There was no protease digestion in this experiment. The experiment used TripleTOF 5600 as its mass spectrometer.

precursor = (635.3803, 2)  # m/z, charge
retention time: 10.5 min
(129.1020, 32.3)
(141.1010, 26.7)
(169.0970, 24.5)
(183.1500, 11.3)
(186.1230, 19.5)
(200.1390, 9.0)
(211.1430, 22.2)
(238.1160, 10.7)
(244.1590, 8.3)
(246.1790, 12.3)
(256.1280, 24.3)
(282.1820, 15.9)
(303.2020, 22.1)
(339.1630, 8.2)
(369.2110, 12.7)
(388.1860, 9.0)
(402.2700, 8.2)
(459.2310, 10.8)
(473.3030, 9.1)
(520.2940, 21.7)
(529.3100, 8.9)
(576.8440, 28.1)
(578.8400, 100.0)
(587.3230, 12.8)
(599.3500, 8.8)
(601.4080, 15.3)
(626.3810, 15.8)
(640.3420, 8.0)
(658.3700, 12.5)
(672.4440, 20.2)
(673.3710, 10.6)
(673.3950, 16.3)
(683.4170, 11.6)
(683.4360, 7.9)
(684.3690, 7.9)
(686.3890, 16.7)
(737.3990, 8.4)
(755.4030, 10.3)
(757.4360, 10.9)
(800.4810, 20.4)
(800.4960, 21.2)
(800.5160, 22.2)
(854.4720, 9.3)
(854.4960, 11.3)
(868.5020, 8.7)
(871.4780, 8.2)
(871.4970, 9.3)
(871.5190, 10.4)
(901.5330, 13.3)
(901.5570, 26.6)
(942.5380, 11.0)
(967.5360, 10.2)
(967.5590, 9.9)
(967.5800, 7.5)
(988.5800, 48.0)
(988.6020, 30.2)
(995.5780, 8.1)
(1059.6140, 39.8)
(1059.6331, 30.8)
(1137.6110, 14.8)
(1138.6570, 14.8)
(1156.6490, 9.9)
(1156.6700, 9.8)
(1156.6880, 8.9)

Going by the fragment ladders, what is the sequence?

Taking the precursor at m/z 635.3803 with its charge of 2+, we get a neutral mass of 1268.746 Da.

The y-ion series, read from the C-terminus, with a start of 19.018 (water plus a proton):
y2 246.1790: +227.1612 = tentatively K + V, order unknown
y3 303.2020: +57.0230 = G
y4 402.2700: +99.0680 = V
y5 473.3030: +71.0330 = A
y6 601.4080: +128.1050 = K
y7 672.4440: +71.0360 = A
y ion 800.4960: +128.0520 = tentatively Q, or A + G, order unknown
y ion 901.5570: +101.0610 = T
y ion 988.5800: +87.0230 = S
y ion 1059.6140: +71.0340 = A
y ion 1156.6700: +97.0560 = P
From the final y ion to the full peptide (MH+): 113.08 = L/I

b ladder (N-terminus first), start = proton (1.007):
b2 211.1430: +210.1357 = tentatively L/I + P, order unknown
b3 282.1820: +71.0390 = A
b4 369.2110: +87.0290 = S
b ion 868.5020: +499.2910 = a gap of unknown composition
b ion 967.5590: +99.0570 = V
Last b -> MH+ - H2O (whole peptide): 284.18 = tentatively K + R, order unknown

What the steps support is LPAST(128.0520 Da)AKAVG(227.1612 Da); they leave the rest open. Each L may be isoleucine.

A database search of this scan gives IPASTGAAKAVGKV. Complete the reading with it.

128.0520 Da is GA, whose residues add up to 128.059.
227.1612 Da is KV, whose residues add up to 227.163.
Calculated mass 1268.745 Da; observed 1268.746 Da.

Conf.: very high
Annotated peaks:
246.1790 y2
303.2020 y3
402.2700 y4
473.3030 y5
601.4080 y6
672.4440 y7
800.4960 y9
901.5570 y10
988.5800 y11
1059.6140 y12
1156.6700 y13
578.8400 y13^2
211.1430 b2
282.1820 b3
369.2110 b4
868.5020 b10
967.5590 b11
576.8440 b13^2
1138.6570 y13-18
183.1500 a2
626.3810 p-18^2
141.1010 internal-PA-28
169.0970 internal-PA
186.1230 internal-GK
200.1390 internal-AK
238.1160 internal-PAS-18
256.1280 internal-PAS